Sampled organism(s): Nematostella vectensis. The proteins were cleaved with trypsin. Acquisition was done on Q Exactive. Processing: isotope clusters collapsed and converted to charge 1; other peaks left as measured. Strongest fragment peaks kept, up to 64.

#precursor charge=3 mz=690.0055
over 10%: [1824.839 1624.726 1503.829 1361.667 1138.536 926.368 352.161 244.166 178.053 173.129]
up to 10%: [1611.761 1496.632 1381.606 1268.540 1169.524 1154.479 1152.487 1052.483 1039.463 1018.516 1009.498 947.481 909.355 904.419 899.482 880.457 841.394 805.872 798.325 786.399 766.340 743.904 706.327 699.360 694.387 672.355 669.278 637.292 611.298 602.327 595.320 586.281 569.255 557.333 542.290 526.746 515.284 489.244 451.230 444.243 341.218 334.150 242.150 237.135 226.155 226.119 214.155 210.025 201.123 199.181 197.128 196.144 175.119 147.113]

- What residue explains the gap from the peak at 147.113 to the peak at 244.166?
  The gap is 97.053, which matches proline (P), residue mass 97.053.

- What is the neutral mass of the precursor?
  A neutral mass of 2066.995 Da follows from (m/z − 1.00728) × 3.

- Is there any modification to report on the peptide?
  Yes. Mods: carbamidomethylation on C9.

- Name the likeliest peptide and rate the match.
  SIKDLDNIC[Carbamidomethyl]EGEVHVDPK
Chance of being right: 0.99

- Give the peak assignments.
  y1 = 147.113 | a2 = 173.129 | b2 = 201.123 | y2-H2O = 226.155 | y2 = 244.166 | internal HVD = 352.161 | b4 = 444.243 | internal VHVD = 451.230 | b5 = 557.333 | y5 = 595.320 | b6 = 672.355 | y6 = 694.387 | b7 = 786.399 | b14++ = 805.872 | y8 = 880.457 | b8 = 899.482 | b16-NH3++ = 904.419 | y9 = 1009.498 | y10-NH3 = 1152.487 | y10 = 1169.524 | b16 = 1824.839

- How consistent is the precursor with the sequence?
  Referenced to the computed m/z of 690.0054, the error is +0.2 ppm.

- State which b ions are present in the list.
  b2, b4, b5, b6, b7, b8, b14 and b16.